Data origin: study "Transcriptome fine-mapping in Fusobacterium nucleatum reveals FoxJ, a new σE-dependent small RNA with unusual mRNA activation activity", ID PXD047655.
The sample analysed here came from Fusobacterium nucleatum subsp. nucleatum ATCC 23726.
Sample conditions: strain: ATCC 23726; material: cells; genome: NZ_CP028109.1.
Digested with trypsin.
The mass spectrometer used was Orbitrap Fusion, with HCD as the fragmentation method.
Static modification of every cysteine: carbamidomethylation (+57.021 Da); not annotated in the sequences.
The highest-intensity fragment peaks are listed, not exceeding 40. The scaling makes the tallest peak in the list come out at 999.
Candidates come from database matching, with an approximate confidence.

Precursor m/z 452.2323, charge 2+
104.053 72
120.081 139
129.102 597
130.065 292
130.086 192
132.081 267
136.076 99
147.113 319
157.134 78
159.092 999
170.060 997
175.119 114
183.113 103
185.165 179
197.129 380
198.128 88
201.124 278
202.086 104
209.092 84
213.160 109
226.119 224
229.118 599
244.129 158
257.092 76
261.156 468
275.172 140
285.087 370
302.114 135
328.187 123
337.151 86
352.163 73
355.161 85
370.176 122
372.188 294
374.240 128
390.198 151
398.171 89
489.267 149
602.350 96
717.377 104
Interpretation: WDLVENK
How sure: 99%
Chemical formula: C41H62N10O13; Mass error: +0.3 ppm; Share of listed intensity explained: 41%; Cleavages seen: 6 of 6; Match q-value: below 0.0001; Protein match: GTPase Der (der, Q8RGV7); Location: 297-303; Stretches of unproven order: none
Marked peaks: y1-H2O 129.10; y1-NH3 130.09; y1 147.11; immonium W 159.09; y2-NH3 244.13; y2 261.16; b2 302.11; int DLV 328.19; y3-H2O 372.19; y3 390.20; y4 489.27; y5 602.35; y6 717.38